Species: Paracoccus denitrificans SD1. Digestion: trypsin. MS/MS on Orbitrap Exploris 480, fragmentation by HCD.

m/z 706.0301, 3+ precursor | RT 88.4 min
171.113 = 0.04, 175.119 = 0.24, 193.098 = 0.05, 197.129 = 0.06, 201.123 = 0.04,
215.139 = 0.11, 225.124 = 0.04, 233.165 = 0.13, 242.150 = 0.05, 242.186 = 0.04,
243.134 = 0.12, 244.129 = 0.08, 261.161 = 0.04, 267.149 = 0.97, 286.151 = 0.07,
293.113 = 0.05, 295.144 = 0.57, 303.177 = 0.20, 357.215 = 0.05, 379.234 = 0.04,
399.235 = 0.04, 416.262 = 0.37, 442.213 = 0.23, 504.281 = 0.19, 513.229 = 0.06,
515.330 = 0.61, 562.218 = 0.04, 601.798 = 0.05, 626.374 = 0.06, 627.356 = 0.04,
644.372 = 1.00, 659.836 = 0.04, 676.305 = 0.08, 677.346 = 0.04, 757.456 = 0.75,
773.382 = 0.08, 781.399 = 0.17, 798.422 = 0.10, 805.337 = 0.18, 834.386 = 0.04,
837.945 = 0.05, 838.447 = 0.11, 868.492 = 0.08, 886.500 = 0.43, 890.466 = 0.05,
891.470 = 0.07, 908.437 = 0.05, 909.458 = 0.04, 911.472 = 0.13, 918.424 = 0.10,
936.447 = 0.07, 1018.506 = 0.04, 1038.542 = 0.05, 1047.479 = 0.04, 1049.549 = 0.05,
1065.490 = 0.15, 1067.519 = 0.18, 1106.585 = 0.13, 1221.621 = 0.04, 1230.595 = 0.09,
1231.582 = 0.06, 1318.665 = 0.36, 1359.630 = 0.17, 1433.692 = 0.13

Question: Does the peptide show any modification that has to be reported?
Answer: No.

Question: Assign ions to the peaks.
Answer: 175.119 [y1 +R], 303.177 [y2 +Q], 416.262 [y3 +L], 515.330 [y4 +V], 644.372 [y5 +E], 757.456 [y6 +I], 379.234 [y6++], 886.500 [y7 +E], 1106.585 [y9 +GY], 1221.621 [y10 +D], 1318.665 [y11 +P], 659.836 [y11++], 1433.692 [y12 +D], 781.399 [y13++ +K], 837.945 [y14++ +I], 911.472 [y15++ +F], 295.144 [b2 +FF], 442.213 [b3 +F], 798.422 [b6 +IKD], 1067.519 [b9 +PDG], 1359.630 [b11 +YE], 286.151 [y2-NH3], 399.235 [y3-NH3], 868.492 [y7-H2O], 267.149 [a2], 215.139 [int EI-CO], 225.124 [int EI-H2O], 233.165 [int FI-CO], 242.150 [int LQ], 242.186 [int IK], 243.134 [int EI], 244.129 [int KD], 261.161 [int FI], 293.113 [int YE], 357.215 [int IKD], 504.281 [int FIKD], 562.218 [int PDGYE]

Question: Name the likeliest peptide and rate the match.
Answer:
1. FFFIKDPDGYEIEVLQR (0.99)

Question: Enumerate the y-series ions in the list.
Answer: y1, y2, y3, y4, y5, y6, y7, y9, y10, y11, y12, y13, y14 and y15.